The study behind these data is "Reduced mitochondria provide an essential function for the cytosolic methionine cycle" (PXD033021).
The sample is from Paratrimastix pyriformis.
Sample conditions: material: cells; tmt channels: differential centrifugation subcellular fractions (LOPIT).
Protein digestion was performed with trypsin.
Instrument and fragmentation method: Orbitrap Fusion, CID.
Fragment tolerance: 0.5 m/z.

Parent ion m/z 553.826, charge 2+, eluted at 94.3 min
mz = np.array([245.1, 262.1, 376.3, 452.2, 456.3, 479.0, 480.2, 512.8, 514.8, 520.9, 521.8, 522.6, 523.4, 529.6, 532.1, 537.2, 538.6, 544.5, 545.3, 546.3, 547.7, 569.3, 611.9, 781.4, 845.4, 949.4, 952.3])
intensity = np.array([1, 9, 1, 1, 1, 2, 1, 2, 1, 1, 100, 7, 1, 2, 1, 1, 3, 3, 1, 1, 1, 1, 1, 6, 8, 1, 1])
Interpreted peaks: {"262.1": "y2 +SR", "845.4": "b5"}
Possible peptides: {"(tmt)-LILM(ox)ESR": "highly likely, 90%"}
Mods: a TMT 6/10/11-plex tag on the N-terminus and oxidation on M4
Monoisotopic mass: 1105.6368 Da
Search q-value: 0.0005
From protein: 40S ribosomal protein S13 (PAPYR_401, A0ABQ8V238)
Position in protein: 115-121
Taxon: Paratrimastix pyriformis
Precursor neutral mass: 1105.637 Da